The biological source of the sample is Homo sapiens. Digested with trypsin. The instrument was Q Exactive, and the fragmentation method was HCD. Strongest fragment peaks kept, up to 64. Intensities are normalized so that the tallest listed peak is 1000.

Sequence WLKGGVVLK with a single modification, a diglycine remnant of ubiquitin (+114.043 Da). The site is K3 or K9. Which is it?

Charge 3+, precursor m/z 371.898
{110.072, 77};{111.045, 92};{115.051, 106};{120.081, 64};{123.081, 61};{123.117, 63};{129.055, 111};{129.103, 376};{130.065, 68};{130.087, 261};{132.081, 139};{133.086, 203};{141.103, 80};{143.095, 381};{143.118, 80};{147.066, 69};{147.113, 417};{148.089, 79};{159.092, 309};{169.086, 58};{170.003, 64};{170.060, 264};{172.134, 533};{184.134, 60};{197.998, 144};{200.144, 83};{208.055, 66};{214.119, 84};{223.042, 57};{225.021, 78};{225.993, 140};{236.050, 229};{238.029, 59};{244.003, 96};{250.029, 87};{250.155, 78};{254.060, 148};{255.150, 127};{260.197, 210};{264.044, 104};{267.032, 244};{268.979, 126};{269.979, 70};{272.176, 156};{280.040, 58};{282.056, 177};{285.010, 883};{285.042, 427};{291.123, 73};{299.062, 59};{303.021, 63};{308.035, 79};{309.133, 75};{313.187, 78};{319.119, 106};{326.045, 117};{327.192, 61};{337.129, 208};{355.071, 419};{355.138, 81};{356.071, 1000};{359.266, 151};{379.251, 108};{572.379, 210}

Agreement with y1 at 147.113, y2 at 260.197 and y3 at 359.266 is found for K3 but not for K9. It sits on K3: WLK(+114.04)GGVVLK.

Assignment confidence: confident, 99%
Peak assignments:
y1: 147.11
y2: 260.20
y3: 359.27
y6: 572.38
y1-H2O: 129.10
y1-NH3: 130.09
a2: 272.18
Imm-W: 159.09